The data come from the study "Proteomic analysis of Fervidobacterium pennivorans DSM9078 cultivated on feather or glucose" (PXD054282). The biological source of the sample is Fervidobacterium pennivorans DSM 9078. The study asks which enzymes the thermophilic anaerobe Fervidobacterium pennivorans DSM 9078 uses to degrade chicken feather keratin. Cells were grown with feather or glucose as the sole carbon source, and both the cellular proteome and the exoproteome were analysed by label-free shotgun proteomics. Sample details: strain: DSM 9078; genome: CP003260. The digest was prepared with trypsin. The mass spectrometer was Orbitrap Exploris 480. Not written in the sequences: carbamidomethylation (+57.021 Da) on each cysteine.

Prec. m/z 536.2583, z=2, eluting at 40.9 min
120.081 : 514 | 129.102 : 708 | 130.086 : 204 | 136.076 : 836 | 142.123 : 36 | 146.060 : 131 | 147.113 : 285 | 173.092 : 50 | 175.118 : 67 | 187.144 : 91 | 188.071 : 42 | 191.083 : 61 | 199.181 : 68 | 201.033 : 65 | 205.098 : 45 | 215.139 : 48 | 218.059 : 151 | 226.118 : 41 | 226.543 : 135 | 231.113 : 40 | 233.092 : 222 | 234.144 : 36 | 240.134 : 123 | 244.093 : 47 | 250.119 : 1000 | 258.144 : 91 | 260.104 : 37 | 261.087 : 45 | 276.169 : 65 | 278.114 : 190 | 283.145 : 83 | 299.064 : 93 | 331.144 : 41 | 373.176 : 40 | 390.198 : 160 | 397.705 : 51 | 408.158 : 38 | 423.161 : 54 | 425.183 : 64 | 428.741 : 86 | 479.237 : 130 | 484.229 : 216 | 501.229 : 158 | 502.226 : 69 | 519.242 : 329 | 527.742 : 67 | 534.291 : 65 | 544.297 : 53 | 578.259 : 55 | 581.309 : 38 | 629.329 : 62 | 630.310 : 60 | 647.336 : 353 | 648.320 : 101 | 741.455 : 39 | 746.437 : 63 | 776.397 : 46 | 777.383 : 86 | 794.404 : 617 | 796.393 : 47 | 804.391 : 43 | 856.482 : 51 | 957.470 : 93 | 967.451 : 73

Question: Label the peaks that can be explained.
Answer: 147.113 = y1 +K; 390.198 = y3 +NE; 519.242 = y4 +E; 647.336 = y5 +K; 794.404 = y6 +F; 397.705 = y6++; 957.470 = y7 +Y; 479.237 = y7++; 278.114 = b2 +NY; 425.183 = b3 +F; 129.102 = y1-H2O; 130.086 = y1-NH3; 258.144 = y2-H2O; 373.176 = y3-NH3; 501.229 = y4-H2O; 629.329 = y5-H2O; 630.310 = y5-NH3; 776.397 = y6-H2O; 777.383 = y6-NH3; 260.104 = b2-H2O; 261.087 = b2-NH3; 408.158 = b3-NH3; 250.119 = a2; 527.742 = prec-NH3++; 244.093 = internal-EN; 276.169 = internal-FK; 120.081 = imm(F); 136.076 = imm(Y)

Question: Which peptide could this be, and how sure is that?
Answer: NYFKENEK
Est. probability: 99%
Other possibilities: none